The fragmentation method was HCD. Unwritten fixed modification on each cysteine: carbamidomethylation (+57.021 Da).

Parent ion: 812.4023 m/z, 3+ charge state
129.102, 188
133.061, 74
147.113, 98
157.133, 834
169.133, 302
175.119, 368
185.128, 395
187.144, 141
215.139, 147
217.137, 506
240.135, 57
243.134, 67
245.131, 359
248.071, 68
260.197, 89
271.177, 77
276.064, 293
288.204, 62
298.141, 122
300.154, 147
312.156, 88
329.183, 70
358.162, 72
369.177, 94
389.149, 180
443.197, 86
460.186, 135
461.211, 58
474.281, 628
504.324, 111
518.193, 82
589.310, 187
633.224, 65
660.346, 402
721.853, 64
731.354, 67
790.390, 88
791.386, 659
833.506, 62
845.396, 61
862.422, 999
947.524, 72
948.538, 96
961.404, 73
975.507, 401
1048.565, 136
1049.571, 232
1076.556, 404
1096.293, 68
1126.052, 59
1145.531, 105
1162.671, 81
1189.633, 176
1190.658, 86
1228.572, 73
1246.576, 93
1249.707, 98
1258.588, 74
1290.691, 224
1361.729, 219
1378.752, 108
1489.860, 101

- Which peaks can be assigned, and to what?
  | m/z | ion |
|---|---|
| 175.119 | y1 +R |
| 288.204 | y2 +L |
| 474.281 | y3 +W |
| 589.310 | y4 +D |
| 660.346 | y5 +A |
| 791.386 | y6 +M |
| 862.422 | y7 +A |
| 975.507 | y8 +L |
| 1076.556 | y9 +T |
| 1189.633 | y10 +L |
| 1290.691 | y11 +T |
| 1361.729 | y12 +A |
| 1126.052 | y19++ |
| 185.128 | b2 +AI |
| 300.154 | b3 +D |
| 460.186 | b4 +C |
| 1246.576 | b11 |
| 271.177 | y2-NH3 |
| 845.396 | y7-NH3 |
| 721.853 | b13-H2O++ |
| 157.133 | a2 |
| 187.144 | TL-CO internal |
| 215.139 | TL internal |
| 243.134 | LE internal |
| 248.071 | DC-CO internal |
| 276.064 | DC internal |
| 329.183 | EKA internal |
| 358.162 | LED internal |
| 389.149 | IDC internal |
| 518.193 | DCLE internal |

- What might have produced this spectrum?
  AIDCLEDEKATLTLAMADWLR, probability 99%

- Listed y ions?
  y1, y2, y3, y4, y5, y6, y7, y8, y9, y10, y11, y12 and y19.

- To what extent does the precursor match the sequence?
  Theoretical m/z 812.4030; mass error -0.9 ppm.

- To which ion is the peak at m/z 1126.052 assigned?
  It is y19++ at m/z 1126.052: the last 19 residues (DCLEDEKATLTLAMADWLR), charge 2+.